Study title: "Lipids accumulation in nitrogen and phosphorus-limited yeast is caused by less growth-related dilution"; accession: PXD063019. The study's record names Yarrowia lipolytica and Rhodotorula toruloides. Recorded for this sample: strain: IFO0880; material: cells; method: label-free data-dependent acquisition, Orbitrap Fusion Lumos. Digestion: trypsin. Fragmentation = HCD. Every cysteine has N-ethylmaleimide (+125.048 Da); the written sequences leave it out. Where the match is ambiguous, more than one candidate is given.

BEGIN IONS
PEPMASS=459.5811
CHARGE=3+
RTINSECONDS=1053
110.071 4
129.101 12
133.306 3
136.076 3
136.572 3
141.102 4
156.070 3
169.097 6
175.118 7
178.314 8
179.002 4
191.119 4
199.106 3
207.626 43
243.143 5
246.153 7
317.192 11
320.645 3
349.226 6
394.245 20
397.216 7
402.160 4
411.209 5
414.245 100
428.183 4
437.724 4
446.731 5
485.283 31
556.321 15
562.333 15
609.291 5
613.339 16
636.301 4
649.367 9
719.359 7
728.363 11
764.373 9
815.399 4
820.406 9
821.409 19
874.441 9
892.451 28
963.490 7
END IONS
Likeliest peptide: KPPAPASN(+0.98)GAAPAAR - near certain, 99%
Precursor mass error: +0.5 ppm | Matched intensity: 80% | Bonds covered: 10 of 14 | Order taken from the database: K1-A4, P5-A6
Identified fragments: {"y1": 175.118, "y2": 246.153, "y3": 317.192, "y4": 414.245, "y4++": 207.626, "y5": 485.283, "y5++": 243.143, "y6": 556.321, "y7": 613.339, "y8": 728.363, "y9": 815.399, "b4": 394.245, "b6": 562.333, "b7": 649.367, "b9": 821.409, "b9++": 411.209, "b10": 892.451, "b10++": 446.731, "b11": 963.490, "y4-NH3": 397.216, "b10-H2O": 874.441, "b10-H2O++": 437.724, "int(PA-CO)": 141.102, "int(PA)": 169.097}